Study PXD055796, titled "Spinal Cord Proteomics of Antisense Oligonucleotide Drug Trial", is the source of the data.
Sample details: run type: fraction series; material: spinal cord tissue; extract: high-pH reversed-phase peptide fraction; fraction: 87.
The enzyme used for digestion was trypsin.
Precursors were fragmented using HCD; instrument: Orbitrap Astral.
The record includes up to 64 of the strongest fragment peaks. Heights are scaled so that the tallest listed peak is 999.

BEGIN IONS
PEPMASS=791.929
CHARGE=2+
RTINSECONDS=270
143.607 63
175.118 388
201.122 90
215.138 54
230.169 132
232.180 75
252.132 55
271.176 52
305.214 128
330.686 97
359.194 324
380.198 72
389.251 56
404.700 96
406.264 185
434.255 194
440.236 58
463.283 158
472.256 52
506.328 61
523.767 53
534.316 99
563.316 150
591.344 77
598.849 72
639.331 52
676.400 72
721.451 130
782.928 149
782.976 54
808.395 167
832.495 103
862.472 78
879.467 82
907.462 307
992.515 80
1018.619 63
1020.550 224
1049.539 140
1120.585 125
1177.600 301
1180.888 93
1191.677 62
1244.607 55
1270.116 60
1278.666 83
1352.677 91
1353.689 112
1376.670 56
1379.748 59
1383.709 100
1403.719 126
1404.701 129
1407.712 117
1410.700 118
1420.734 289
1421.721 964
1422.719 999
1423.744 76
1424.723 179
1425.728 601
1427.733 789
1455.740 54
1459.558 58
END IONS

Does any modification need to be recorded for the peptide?
Yes, record a TMTpro tag on the N-terminus and carbamidomethylation on C5.

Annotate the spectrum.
{"175.118": "y1", "389.251": "y3", "563.316": "y5", "676.400": "y6", "832.495": "y8", "992.515": "y9", "1049.539": "y10", "1120.585": "y11", "1177.600": "y12", "406.264": "b1", "463.283": "b2", "534.316": "b3", "591.344": "b4", "808.395": "b6", "907.462": "b7", "1020.550": "b8", "271.176": "y2-17", "506.328": "a3", "879.467": "a7", "782.928": "precursor-18(2+)", "305.214": "whole tag"}

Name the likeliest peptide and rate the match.
[TMTpro]-TGAGC[Carbamidomethyl]GVLSSTLR
Match confidence: 0.99

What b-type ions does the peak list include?
b1, b2, b3, b4, b6, b7 and b8.

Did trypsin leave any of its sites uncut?
No site was missed.

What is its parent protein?
Ribonuclease inhibitor (RNH1, P13489), residues 98 to 110.